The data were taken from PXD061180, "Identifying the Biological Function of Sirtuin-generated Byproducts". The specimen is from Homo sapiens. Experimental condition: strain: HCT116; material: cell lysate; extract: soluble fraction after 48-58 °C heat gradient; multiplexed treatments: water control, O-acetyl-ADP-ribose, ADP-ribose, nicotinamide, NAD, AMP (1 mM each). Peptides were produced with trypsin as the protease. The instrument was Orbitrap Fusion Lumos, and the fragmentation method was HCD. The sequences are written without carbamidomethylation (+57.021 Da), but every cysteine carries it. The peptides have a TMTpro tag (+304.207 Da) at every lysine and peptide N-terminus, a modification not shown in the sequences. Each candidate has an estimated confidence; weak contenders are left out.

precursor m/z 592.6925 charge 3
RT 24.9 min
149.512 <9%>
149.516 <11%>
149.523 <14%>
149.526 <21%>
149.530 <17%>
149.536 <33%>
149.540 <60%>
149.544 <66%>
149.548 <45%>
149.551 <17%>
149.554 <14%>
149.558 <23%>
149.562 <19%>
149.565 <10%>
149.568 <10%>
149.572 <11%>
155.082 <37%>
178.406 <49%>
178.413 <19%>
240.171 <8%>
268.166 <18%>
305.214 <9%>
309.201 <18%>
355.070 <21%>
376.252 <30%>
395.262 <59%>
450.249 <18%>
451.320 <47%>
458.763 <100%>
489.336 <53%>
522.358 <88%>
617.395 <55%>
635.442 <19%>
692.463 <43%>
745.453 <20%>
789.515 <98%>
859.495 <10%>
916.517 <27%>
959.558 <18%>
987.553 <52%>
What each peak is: y1 = 451.320 | y2 = 522.358 | y3 = 635.442 | y4 = 692.463 | y5 = 789.515 | y5^2 = 395.262 | b1 = 376.252 | b2 = 489.336 | b3 = 617.395 | b4 = 745.453 | b5 = 859.495 | b6 = 916.517 | b7 = 987.553 | a7 = 959.558 | internal PG = 155.082 | internal PGI = 268.166 | tag ion = 305.214
Proposed peptide: ALQQNGAPGIAK
How sure: 0.99
Modifications: only the fixed ones
Chemical formula: C66[13C]14H136N18[15N]4O22
Backbone bonds with an ion: 11 of 11
From protein: Very long chain fatty acid elongase 1 (ELOVL1, Q9BW60)
Measured neutral mass: 1775.056 Da
Stretches of unproven order: none